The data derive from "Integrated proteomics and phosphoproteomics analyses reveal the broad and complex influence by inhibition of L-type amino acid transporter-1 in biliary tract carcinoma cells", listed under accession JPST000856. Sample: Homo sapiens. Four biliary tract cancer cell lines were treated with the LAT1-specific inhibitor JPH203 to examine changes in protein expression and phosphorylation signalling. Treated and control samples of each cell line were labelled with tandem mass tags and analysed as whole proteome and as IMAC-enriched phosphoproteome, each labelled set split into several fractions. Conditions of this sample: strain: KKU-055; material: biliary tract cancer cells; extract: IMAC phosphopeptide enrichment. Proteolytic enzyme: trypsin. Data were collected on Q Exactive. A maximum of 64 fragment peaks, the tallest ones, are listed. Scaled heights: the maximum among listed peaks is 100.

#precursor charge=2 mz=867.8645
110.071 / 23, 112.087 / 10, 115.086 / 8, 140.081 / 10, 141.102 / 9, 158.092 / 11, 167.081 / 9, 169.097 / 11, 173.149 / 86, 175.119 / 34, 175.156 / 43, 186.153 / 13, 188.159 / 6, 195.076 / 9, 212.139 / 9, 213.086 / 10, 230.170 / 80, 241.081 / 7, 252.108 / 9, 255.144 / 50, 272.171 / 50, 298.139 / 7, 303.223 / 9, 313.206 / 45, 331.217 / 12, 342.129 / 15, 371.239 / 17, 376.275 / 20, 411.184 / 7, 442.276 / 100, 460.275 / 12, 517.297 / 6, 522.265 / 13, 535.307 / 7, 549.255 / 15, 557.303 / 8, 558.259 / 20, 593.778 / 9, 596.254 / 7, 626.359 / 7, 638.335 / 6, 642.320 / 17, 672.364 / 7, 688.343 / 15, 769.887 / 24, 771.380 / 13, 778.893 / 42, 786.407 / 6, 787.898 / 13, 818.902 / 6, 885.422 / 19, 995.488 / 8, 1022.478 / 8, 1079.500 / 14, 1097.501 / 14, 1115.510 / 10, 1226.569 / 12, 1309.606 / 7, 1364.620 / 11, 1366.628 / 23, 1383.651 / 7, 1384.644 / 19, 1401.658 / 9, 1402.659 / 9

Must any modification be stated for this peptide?
Yes. Mods: a TMT 6/10/11-plex tag on the N-terminus, phosphorylation on T1 and phosphorylation on T6.

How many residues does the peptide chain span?
The peptide is 12 residues long.

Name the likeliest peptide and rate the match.
#1 [TMT6plex]-T[Phospho]FGHNT[Phospho]MDAVPR [near certain]

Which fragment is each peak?
110.071	immonium H
112.087	immonium R-17
158.092	y1-17
175.119	y1
230.170	whole tag
255.144	y2-17
272.171	y2
371.239	y3
411.184	b1
442.276	y4
460.275	b2-98
517.297	b3-98
557.303	y5
688.343	y6
771.380	y7-98
885.422	y8-98
1022.478	y9-98
1079.500	y10-98
1226.569	y11-98

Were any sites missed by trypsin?
No, none.